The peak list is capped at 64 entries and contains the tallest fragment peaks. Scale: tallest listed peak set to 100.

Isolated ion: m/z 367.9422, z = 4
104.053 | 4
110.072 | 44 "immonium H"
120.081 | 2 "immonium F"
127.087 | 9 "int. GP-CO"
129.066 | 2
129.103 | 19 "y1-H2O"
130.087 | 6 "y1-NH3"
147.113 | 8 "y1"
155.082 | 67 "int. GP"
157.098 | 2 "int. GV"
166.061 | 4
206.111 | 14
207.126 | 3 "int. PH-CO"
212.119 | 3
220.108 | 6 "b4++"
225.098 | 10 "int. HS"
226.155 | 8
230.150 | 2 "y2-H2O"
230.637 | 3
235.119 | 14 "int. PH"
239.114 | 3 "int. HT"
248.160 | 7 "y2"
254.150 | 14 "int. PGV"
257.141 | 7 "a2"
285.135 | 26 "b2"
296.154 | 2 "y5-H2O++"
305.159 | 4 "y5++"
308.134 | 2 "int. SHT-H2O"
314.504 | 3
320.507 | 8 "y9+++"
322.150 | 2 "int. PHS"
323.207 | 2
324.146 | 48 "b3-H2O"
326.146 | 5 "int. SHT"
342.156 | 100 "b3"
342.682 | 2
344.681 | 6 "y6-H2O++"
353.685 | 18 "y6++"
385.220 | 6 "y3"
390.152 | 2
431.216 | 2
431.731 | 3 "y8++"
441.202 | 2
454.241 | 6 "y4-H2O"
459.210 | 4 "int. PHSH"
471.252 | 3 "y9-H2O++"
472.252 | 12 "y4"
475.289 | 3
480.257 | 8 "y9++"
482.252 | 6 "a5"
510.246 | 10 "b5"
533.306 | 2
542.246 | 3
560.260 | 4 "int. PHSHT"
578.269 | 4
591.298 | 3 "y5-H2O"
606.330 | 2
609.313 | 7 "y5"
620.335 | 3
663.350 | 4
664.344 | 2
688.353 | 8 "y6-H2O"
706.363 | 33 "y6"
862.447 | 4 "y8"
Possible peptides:
  HFGPAPGVPHSHTK 0.99
Modifications: none
Molecular formula: C67H97N21O17
Matched intensity: 88%
Backbone bonds with an ion: 11 of 13
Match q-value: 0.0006
Order not shown by the fragments: H1-F2, G7-V8

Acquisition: Apparently 1 µg total protein injected on a Q Exactive with a 12 cm column at room temperature; acetic acid may have been used in extraction. Digestion protease: trypsin. The peptide ions were fragmented by HCD.